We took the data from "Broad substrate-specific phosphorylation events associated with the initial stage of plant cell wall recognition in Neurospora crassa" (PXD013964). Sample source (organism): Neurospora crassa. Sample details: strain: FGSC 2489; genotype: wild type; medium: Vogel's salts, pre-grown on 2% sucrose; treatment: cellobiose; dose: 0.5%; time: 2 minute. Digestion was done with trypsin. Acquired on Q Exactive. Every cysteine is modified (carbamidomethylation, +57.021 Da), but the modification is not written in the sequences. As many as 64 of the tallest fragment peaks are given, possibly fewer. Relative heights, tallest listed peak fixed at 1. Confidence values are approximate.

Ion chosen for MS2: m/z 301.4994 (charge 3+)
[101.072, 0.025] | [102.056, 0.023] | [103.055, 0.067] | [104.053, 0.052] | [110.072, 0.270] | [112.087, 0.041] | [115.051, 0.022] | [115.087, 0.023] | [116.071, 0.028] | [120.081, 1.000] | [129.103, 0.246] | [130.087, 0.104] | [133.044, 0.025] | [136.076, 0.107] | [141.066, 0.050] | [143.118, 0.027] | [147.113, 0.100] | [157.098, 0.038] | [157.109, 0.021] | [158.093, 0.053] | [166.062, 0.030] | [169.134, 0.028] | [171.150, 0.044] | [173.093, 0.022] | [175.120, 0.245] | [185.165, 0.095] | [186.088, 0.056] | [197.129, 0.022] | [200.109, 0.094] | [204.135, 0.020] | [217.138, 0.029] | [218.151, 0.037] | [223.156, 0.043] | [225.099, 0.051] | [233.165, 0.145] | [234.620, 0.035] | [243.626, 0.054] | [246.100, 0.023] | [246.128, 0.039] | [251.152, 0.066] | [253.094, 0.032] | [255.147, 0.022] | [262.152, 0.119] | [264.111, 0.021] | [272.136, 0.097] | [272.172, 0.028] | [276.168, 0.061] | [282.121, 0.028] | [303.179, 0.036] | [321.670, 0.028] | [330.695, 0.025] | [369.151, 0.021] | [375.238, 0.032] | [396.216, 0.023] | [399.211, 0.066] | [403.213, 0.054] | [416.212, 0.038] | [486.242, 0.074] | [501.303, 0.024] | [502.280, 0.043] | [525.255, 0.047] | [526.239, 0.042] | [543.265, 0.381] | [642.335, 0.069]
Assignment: FIVGSHSR (prob. 0.99)
Precursor error: -0.7 ppm; Backbone bonds with an ion: 6 of 7; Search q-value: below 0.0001; Observed mass: 901.476 Da; Order not fixed by the main ion series: F1-I2
Ion assignments: {"110.072": "Imm-H", "112.087": "Imm-R-NH3", "120.081": "Imm-F", "129.103": "internal VG-CO", "157.098": "internal VG", "157.109": "y1-H2O", "158.093": "y1-NH3", "175.120": "y1", "200.109": "y3^2", "225.099": "internal SH", "233.165": "a2", "234.620": "y4-H2O^2", "243.626": "y4^2", "262.152": "y2", "264.111": "internal GSH-H2O", "272.136": "y5^2", "282.121": "internal GSH", "321.670": "y6^2", "369.151": "internal GSHS", "399.211": "y3", "486.242": "y4", "525.255": "y5-H2O", "526.239": "y5-NH3", "543.265": "y5", "642.335": "y6"}